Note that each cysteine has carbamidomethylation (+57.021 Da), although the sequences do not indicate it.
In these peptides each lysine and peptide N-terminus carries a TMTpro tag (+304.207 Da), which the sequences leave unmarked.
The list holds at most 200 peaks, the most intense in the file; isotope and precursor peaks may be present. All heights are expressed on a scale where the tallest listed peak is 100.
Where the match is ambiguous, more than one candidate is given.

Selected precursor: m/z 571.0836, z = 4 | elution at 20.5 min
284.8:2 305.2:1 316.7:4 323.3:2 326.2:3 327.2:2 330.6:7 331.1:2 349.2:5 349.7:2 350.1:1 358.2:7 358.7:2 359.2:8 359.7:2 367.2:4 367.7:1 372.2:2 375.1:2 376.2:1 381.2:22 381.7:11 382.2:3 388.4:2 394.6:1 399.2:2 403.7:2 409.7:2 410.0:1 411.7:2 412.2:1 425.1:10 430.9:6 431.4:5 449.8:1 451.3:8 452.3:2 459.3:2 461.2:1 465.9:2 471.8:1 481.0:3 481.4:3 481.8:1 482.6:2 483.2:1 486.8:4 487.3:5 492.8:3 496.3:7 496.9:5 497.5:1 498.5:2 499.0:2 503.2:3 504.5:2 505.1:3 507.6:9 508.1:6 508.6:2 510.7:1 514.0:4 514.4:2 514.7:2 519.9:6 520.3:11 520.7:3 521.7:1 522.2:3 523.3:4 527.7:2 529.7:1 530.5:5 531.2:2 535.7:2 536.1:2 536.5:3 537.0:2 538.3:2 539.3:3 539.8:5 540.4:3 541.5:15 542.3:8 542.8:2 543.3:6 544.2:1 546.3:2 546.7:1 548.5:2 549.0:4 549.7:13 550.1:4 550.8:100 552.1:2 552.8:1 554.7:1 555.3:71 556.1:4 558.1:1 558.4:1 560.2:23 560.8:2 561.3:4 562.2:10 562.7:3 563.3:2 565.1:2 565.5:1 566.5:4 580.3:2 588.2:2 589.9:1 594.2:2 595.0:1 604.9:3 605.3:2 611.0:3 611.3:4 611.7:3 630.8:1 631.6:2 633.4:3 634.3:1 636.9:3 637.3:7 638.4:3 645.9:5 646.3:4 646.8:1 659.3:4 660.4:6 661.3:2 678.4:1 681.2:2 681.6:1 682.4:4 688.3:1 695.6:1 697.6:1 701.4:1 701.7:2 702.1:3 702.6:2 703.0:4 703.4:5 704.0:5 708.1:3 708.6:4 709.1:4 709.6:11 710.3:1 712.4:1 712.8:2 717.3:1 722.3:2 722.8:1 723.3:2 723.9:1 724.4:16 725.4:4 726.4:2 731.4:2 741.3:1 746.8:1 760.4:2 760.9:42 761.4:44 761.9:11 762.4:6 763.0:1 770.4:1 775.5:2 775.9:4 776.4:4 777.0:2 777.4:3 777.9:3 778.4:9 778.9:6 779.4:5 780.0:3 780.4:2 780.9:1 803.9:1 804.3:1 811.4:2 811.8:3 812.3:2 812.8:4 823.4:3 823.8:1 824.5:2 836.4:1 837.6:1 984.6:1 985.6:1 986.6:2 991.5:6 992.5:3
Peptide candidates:
  AM[Oxidation]HTPKPAVSGEK - 0.98
Modified residues: oxidation on M2
Elemental formula: C82[13C]21H172N20[15N]6O28S
Theoretical neutral mass: 2280.3082 Da
Intensity explained: 23%
Backbone bonds with an ion: 8 of 12
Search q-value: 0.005
Observed mass: 2280.305 Da
Marked peaks:
451.3: y1
580.3: y2
637.3: y3
724.4: y4
991.5: y7
760.9: y9 2+
507.6: y9 3+
541.5: y10 3+
523.3: b2
660.4: b3
761.4: b4
381.2: b4 2+
520.3: b9 3+
452.3: y1 13C
638.4: y3 13C
661.3: b3 13C
725.4: y4 13C
992.5: y7 13C

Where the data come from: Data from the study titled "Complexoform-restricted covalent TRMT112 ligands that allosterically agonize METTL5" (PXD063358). Taxonomy: Homo sapiens. The proteins had been digested by trypsin. MS/MS fragmentation: CID. The fragment scans are low resolution (about ±0.5 m/z).